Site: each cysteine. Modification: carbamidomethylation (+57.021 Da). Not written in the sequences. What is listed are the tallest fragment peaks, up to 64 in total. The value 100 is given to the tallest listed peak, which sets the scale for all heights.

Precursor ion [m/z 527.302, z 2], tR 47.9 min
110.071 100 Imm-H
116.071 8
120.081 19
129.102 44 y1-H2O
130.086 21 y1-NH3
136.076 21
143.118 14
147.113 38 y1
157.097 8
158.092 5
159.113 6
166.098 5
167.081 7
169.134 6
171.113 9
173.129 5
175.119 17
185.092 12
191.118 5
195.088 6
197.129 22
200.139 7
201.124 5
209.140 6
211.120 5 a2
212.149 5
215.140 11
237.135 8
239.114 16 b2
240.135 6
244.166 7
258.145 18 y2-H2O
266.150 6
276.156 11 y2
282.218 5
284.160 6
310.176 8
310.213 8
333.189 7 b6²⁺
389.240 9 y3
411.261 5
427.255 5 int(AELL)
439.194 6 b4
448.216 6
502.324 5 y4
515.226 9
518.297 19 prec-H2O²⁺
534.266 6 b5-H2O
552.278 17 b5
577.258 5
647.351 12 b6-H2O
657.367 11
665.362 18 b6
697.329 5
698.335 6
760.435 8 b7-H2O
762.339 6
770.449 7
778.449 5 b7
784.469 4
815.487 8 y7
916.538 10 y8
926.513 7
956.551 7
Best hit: HTAELLLEK (0.99)
Formula: C47H80N12O15
Theoretical neutral mass: 1052.5866 Da
Explained intensity: 53%
Residues whose order the peaks leave open: A3-E4
Another precursor seems to contribute: HVDYISVNAEDASR [z=3] - y1 at 175.119, b2 at 237.135, y4 at 448.216, b4 at 515.226, y5 at 577.258, y7 at 762.339

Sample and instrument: Proteolysis was carried out with trypsin. Precursors were fragmented using HCD; instrument: Orbitrap Exploris 480.